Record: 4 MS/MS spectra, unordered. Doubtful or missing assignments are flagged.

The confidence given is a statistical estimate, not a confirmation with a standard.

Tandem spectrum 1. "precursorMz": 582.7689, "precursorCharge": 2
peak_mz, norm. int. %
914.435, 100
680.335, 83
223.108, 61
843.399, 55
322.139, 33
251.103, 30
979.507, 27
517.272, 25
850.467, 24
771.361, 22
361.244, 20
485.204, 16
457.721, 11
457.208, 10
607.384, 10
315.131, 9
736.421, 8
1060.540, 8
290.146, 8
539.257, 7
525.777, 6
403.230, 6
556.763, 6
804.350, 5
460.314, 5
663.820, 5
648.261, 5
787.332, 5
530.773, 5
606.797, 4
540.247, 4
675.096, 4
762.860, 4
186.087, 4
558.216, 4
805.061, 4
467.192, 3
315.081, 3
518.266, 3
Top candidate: SYAYYNLDR
Reliability: confident
Competing matches: none close
Share of listed intensity explained: 70%
Measured neutral mass: 1163.523 Da
Fragment assignments: 290.146 y2 | 403.230 y3 | 517.272 y4 | 680.335 y5 | 843.399 y6 | 914.435 y7 | 457.721 y7^2+ | 539.257 y8^2+ | 251.103 b2 | 322.139 b3 | 485.204 b4 | 648.261 b5 | 467.192 b4-H2O | 223.108 a2 | 457.208 a4

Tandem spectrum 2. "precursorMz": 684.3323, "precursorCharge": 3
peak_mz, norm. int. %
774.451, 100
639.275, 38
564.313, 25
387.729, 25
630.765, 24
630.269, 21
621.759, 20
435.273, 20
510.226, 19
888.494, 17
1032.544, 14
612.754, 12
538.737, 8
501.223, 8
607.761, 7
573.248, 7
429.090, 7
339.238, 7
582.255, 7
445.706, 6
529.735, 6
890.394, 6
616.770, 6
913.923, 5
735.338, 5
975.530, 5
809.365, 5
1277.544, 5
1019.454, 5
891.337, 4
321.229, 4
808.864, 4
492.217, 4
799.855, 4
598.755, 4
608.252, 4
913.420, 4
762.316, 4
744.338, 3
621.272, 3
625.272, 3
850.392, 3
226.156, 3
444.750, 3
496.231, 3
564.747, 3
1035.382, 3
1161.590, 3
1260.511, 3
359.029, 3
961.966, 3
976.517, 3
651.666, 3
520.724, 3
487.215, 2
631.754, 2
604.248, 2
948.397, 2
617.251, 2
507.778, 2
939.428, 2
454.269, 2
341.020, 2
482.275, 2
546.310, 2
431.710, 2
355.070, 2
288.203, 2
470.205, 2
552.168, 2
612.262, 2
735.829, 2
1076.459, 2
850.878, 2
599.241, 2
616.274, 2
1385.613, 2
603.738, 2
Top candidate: KPIDRC(+47.98)EEGSNPLEFLR
Reliability: probable
Competing matches: none close
Share of listed intensity explained: 76%
Measured neutral mass: 2049.975 Da
Fragment assignments: 288.203 y2 | 435.273 y3 | 564.313 y4 | 774.451 y6 | 387.729 y6^2+ | 888.494 y7 | 444.750 y7^2+ | 975.530 y8 | 1032.544 y9 | 1161.590 y10 | 913.420 y15^2+ | 226.156 b2 | 339.238 b3 | 454.269 b4 | 890.394 b7 | 445.706 b7^2+ | 1019.454 b8 | 510.226 b8^2+ | 1076.459 b9 | 538.737 b9^2+ | 582.255 b10^2+ | 1277.544 b11 | 639.275 b11^2+ | 744.338 b13^2+ | 808.864 b14^2+ | 546.310 y4-H2O | 507.778 y9-H2O^2+ | 321.229 b3-H2O | 501.223 b8-H2O^2+ | 529.735 b9-H2O^2+ | 573.248 b10-H2O^2+ | 1260.511 b11-NH3 | 630.269 b11-H2O^2+ | 630.765 b11-NH3^2+ | 735.338 b13-H2O^2+ | 735.829 b13-NH3^2+ | 799.855 b14-H2O^2+ | 482.275 internal-PIDR | 552.168 internal-DRC(+47.98)E | 809.365 b14^2+ isotope | 913.923 y15^2+ isotope

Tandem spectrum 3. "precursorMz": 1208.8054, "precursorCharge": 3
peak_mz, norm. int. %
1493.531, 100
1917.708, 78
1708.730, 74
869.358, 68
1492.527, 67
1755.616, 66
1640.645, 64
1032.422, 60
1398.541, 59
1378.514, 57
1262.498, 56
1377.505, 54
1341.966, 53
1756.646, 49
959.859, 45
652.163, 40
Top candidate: KDDENNINNGDTNYVYDFDDDDYDNNSYEK picked at isotope +1
Reliability: unlikely
Competing matches: KDDENNINN(+0.98)GDTNYVYDFDDDDYDNNSYEK, unlikely
A deamidated peptide is hard to tell from a heavier isotope of the unmodified one.
Measured neutral mass: 3623.394 Da (M+1 peak)
Fragment assignments under the best match: 869.358 y7 | 1032.422 y8 | 1377.505 y11 | 1492.527 y12 | 1917.708 y15 | 1378.514 y11 isotope | 1493.531 y12 isotope

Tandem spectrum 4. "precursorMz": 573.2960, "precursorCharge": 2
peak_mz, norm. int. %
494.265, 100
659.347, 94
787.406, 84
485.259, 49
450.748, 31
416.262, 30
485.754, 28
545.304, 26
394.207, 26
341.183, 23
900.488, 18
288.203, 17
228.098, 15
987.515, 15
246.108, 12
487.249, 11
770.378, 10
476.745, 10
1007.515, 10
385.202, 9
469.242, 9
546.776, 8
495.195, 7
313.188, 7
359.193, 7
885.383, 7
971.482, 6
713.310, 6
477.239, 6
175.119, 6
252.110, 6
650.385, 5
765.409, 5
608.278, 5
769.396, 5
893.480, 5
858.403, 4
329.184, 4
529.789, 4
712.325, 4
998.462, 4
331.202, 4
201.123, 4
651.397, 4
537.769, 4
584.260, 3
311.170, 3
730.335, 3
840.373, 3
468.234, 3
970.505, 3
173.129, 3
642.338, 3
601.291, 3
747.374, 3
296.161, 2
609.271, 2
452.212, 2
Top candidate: HNQDLYNIK picked at isotope +1
Reliability: probable
Competing matches: none close
Share of listed intensity explained: 7%
Measured neutral mass: 1144.577 Da (M+1 peak)
Fragment assignments: 650.385 y5 | 765.409 y6 | 893.480 y7 | 1007.515 y8 | 252.110 b2 | 495.195 b4 | 608.278 b5 | 885.383 b7 | 998.462 b8

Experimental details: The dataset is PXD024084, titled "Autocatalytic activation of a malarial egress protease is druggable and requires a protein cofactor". Sample source (organism): Plasmodium falciparum 3D7. Schizont lysates were immunoprecipitated with anti-HA magnetic beads, separated by SDS-PAGE, and Coomassie bands were excised and digested in-gel with trypsin. Nano-LC on a C18 EasySpray column, DDA on an Orbitrap Fusion Lumos. The protease here was trypsin. Measured on Orbitrap Fusion Lumos (CID).